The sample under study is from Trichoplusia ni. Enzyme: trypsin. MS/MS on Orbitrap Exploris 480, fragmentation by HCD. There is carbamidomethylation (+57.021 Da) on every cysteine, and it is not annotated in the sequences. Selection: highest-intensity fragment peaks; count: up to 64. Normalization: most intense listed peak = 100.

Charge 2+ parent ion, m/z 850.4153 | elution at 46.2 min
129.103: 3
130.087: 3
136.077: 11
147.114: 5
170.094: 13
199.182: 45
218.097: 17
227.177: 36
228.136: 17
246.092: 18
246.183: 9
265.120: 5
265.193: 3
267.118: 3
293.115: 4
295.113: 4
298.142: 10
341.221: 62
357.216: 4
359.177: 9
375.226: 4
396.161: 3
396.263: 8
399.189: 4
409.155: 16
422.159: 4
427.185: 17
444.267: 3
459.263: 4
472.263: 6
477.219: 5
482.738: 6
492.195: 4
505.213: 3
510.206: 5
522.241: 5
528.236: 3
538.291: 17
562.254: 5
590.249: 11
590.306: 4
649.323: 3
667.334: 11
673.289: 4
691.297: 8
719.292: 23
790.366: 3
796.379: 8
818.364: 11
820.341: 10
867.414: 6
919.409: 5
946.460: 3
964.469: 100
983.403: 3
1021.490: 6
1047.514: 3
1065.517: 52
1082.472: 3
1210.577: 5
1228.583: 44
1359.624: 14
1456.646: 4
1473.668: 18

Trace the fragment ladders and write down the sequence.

In neutral form, the 2+ precursor at m/z 850.4153 has a mass of 1698.816 Da.

y series, C-terminal residue first, counted from water plus a proton (19.018):
y1 147.114: +128.096 = K
y2 246.183: +99.069 = V
y3 375.226: +129.043 = E
y4 538.291: +163.065 = Y
y5 667.334: +129.043 = E
y6 796.379: +129.045 = E
y7 867.414: +71.035 = A
y8 964.469: +97.055 = P
y9 1065.517: +101.048 = T
y10 1228.583: +163.066 = Y
y11 1359.624: +131.041 = M
y12 1473.668: +114.044 = N
Whole peptide (MH+) minus the last y ion: 226.16 = a mass that would fit L/I + L/I

Beginning at a proton (1.007), read the b ions from the N-terminus:
b2 227.177: +226.170 = a mass that would fit L/I + L/I
b3 341.221: +114.044 = N
b4 472.263: +131.042 = M

These steps get as far as [226.170]NMYTPAEEYEVK, leaving the gaps open.

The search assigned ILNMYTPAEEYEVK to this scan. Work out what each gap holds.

IL weighs 226.168, for the gap of 226.170.
Total: 1698.817 Da calculated, 1698.816 Da from the precursor.

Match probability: 99%
Explained peaks: 964.469: y8 | 341.221: b3 | 1065.517: y9 | 199.182: a2 | 1228.583: y10 | 227.177: b2 | 719.292: int. PAEEYE | 1473.668: y12 | 246.092: int. NM | 218.097: int. NM-28 | 538.291: y4 | 228.136: int. LN | 427.185: int. PAEE | 409.155: int. NMY | 1359.624: y11 | 667.334: y5 | 136.077: Imm-Y | 590.249: int. PAEEY | 298.142: int. PAE | 359.177: int. LNM | 246.183: y2 | 796.379: y6 | 867.414: y7 | 482.738: y8^2 | 472.263: b4 | 1210.577: y10-18 | 147.114: y1 | 265.120: int. YT | 522.241: int. LNMY | 510.206: int. NMYT | 422.159: int. EEY | 357.216: y3-18 | 1456.646: y12-17 | 293.115: int. EY | 375.226: y3 | 295.113: int. MY | 399.189: int. TPAE | 946.460: y8-18 | 396.161: int. MYT | 1047.514: y9-18 | 444.267: a4 | 649.323: y5-18 | 267.118: int. MY-28 | 130.087: y1-17 | 129.103: y1-18